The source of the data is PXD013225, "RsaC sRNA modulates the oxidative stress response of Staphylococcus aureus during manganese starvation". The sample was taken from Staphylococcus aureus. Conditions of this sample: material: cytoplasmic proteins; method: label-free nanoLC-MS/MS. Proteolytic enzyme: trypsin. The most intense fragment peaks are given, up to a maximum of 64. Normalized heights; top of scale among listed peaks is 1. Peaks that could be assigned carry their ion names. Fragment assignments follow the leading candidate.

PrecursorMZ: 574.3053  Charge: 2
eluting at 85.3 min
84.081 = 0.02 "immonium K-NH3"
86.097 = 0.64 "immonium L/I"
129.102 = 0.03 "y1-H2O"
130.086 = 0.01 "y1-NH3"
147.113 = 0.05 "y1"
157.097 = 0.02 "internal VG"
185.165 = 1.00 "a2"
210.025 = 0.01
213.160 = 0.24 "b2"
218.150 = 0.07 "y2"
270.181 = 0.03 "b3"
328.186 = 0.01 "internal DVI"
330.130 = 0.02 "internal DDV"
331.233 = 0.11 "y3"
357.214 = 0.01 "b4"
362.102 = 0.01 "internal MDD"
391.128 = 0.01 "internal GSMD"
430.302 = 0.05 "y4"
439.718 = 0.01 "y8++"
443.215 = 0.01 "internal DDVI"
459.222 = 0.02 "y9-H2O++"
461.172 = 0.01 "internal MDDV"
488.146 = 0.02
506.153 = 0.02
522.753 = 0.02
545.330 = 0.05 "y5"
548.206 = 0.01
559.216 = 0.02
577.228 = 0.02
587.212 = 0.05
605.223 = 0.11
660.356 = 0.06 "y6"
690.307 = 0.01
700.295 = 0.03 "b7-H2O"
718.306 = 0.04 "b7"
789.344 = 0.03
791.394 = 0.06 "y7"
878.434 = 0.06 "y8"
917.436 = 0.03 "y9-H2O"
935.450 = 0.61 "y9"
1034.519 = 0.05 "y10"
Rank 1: LVGSMDDVIAK
How sure: 0.99
Mods: none
Explained intensity: 91%
Backbone bonds with an ion: 10 of 10
From protein: ATP synthase subunit beta (atpD, P63679)
Protein's organism: Staphylococcus aureus
Precursor neutral mass: 1146.596 Da
Order taken from the database: none